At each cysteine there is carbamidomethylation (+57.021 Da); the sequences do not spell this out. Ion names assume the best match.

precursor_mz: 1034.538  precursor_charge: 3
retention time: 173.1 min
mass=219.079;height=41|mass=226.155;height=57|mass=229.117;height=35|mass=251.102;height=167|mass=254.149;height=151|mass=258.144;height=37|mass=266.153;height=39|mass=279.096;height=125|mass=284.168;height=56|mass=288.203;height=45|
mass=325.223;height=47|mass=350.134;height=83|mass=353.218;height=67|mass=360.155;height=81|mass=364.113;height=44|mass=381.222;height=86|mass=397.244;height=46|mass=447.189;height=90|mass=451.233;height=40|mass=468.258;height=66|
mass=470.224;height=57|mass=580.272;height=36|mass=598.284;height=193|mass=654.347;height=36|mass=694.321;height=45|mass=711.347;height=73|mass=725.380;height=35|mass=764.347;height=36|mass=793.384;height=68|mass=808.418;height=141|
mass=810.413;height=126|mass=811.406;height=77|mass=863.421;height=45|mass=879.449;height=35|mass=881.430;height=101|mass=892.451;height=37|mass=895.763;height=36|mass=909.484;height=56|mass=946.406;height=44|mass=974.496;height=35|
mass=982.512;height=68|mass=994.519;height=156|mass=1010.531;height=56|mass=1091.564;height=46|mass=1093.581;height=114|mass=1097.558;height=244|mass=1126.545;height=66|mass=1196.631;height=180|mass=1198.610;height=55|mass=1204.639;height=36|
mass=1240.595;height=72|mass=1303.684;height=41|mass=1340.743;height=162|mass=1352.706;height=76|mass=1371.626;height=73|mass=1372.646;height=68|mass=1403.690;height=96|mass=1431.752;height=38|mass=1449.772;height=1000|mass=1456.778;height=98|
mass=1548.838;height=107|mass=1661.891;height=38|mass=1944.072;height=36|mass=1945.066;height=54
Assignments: a2 = 251.102, internal PGV = 254.149, b2 = 279.096, y2 = 284.168, b3 = 350.134, internal VPGV = 353.218, y3 = 381.222, internal PSVI = 397.244, b4 = 447.189, y4-NH3 = 451.233, y4 = 468.258, internal PGVSE = 470.224, internal PGVSEQ = 598.284, y6-NH3 = 694.321, y6 = 711.347, y14^2+ = 725.380, y7-NH3 = 793.384, y7 = 810.413, y8-NH3 = 892.451, y8 = 909.484, y9 = 1010.531, y10 = 1097.558, y11 = 1196.631, y13 = 1352.706, y14-H2O = 1431.752, y14 = 1449.772, y15 = 1548.838, y16 = 1661.891, y19 = 1945.066
First choice: DYAPLPGVSEQPSVIVPGVVSTVVQDSPHK
Match confidence: confident, 99%
Chemical formula: C139H221N35O45; Calculated monoisotopic mass: 3100.6081 Da; Matched intensity: 61%; Cleavages seen: 17 of 29; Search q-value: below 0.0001

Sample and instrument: The sample analysed here came from Schistosoma mansoni. The sample: material: male posterior third (back end); time: adult, 45 days after mouse infection; sex: male. Cleaved with trypsin.